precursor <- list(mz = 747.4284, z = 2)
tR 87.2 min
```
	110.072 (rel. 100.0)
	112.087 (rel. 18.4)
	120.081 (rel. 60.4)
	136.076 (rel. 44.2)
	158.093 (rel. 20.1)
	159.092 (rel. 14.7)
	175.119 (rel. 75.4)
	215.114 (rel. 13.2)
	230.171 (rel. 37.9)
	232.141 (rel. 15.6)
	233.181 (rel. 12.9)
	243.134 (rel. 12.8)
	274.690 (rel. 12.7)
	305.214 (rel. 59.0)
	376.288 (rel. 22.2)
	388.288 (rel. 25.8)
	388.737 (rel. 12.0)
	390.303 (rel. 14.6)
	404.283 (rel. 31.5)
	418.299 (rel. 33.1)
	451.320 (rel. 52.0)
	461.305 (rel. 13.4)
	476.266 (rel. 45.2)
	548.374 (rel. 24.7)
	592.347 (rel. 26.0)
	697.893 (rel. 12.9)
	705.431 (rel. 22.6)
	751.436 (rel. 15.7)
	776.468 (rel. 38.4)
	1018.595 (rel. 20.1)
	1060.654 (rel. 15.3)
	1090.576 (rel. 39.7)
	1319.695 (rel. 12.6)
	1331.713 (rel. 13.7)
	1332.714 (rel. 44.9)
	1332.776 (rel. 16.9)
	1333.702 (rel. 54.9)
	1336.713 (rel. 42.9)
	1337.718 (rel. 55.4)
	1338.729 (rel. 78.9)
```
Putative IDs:
  (tmtpro)-VGMLALEMLGR: 99%
Modified residues: a TMTpro tag on the N-terminus; Formula: C59[13C]7H117N15[15N]2O17S2; Error: -0.5 ppm; Intensity explained: 36%; Bond coverage: 8 of 10
Ions assigned: 175.119 y1 +R | 232.141 y2 +G | 476.266 y4 +ML | 1090.576 y10 | 404.283 b1 +(tmtpro)-V | 461.305 b2 +G | 592.347 b3 +M | 705.431 b4 +L | 776.468 b5 +A | 1018.595 b7 +LE | 158.093 y1-NH3 | 215.114 y2-NH3 | 376.288 a1 | 112.087 imm R-NH3 | 305.214 cleaved tag

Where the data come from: Sampled organism(s): Mus musculus. Sample details: run type: fraction series; material: liver; fraction: 15. The protein sample was treated with trypsin for digestion. Spectra from Orbitrap Exploris 480, fragmentation method HCD.